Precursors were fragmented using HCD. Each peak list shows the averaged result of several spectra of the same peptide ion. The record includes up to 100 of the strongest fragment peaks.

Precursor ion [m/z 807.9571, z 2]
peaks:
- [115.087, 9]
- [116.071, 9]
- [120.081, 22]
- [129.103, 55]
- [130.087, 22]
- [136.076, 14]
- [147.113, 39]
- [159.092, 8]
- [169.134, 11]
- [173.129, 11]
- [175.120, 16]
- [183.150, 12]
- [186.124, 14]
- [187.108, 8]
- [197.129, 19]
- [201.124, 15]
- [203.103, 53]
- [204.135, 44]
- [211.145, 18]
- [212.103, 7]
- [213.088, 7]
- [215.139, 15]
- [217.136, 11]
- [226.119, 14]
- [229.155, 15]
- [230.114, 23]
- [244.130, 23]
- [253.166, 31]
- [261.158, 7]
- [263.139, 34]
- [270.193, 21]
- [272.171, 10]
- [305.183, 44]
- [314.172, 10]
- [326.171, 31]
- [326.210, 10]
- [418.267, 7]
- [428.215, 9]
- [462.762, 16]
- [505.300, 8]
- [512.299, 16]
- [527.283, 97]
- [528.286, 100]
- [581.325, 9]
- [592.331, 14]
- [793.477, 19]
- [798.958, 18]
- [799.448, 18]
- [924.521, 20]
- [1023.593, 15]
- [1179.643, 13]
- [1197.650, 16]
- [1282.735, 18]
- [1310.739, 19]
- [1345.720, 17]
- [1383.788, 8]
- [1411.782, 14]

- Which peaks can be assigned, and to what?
  129.103 y1-H2O
130.087 y1-NH3
147.113 y1
186.124 y2-H2O
187.108 y2-NH3
204.135 y2
253.166 b2-NH3
270.193 b2
305.183 y3
418.267 y4
462.762 b8++
505.300 y5
512.299 b9++
592.331 y6
793.477 b7
798.958 prec-H2O++
799.448 prec-NH3++
924.521 b8
1023.593 b9
1179.643 b11-H2O
1197.650 b11
1282.735 a12
1310.739 b12
1345.720 y13
1383.788 a13
1411.782 b13

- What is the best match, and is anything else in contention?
  1) LRPMPVVMVSSLTGK [very high]

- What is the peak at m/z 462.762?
  The ion at m/z 462.762 is b8++, corresponding to the first 8 residues (LRPMPVVM), charge 2+.

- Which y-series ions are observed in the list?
  y1, y2, y3, y4, y5, y6 and y13.

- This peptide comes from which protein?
  Protein-glutamate methylesterase/protein-glutamine glutaminase (cheB, P07330), residues 74 to 88.